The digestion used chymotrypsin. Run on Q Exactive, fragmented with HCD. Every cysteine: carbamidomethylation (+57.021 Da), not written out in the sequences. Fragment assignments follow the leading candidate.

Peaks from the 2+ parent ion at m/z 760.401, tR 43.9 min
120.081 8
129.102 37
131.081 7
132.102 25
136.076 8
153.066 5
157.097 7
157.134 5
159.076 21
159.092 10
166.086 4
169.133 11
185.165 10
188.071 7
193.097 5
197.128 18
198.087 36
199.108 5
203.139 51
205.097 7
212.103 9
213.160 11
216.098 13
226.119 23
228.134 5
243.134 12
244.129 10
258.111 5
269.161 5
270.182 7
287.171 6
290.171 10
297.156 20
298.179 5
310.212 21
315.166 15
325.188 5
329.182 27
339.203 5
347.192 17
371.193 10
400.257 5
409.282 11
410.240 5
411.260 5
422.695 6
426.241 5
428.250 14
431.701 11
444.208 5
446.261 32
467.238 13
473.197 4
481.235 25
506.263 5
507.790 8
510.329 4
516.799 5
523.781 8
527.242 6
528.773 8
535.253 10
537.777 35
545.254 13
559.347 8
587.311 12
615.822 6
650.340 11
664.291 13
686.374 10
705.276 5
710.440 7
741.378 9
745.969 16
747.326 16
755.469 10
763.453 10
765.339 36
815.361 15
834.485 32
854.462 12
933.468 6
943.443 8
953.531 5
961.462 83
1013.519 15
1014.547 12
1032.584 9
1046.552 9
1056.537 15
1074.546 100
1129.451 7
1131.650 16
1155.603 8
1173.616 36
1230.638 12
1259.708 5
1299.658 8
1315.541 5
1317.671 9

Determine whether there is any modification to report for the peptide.
No, none to report.

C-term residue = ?
Residue: leucine or isoleucine (L/I).

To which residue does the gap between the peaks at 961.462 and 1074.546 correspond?
gap=113.084; residue=leucine or isoleucine (L/I); residue mass=113.084

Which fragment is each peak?
129.102 = VG-CO internal | 131.081 = SA-CO internal | 132.102 = y1 | 136.076 = Y immonium | 157.097 = VG internal | 159.076 = SA internal | 169.133 = PV-CO internal | 185.165 = VI-CO internal | 193.097 = a2 | 197.128 = PV internal | 198.087 = GSA-H2O internal | 199.108 = TP internal | 203.139 = y2 | 213.160 = VI internal | 216.098 = GSA internal | 226.119 = VGS-H2O internal | 244.129 = VGS internal | 270.182 = IVG internal | 290.171 = y3 | 297.156 = KGE-H2O internal | 310.212 = PVI internal | 315.166 = KGE internal | 329.182 = y4-H2O | 347.192 = y4 | 409.282 = PVIV internal | 411.260 = TPVI internal | 422.695 = b8-H2O^2 | 428.250 = y5-H2O | 431.701 = b8^2 | 444.208 = KGEE internal | 446.261 = y5 | 481.235 = b9^2 | 528.773 = b10-H2O^2 | 535.253 = b5 | 537.777 = b10^2 | 559.347 = y6 | 587.311 = b11^2 | 615.822 = b12^2 | 664.291 = b6 | 747.326 = b7-H2O | 755.469 = y8 | 765.339 = b7 | 933.468 = a9 | 943.443 = b9-H2O | 961.462 = b9 | 1046.552 = a10 | 1056.537 = b10-H2O | 1074.546 = b10 | 1155.603 = b11-H2O | 1173.616 = b11 | 1230.638 = b12 | 1299.658 = b13-H2O | 1317.671 = b13

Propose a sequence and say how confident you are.
GYKGEETPVIVGSAL (confidence 99%)
Looks chimeric with: KGHVDILAPTVQEL (2+, m/z 760.43): 686.374 = y6 | 834.485 = b8 | 1032.584 = b10 | 1131.650 = b11 | 1259.708 = b12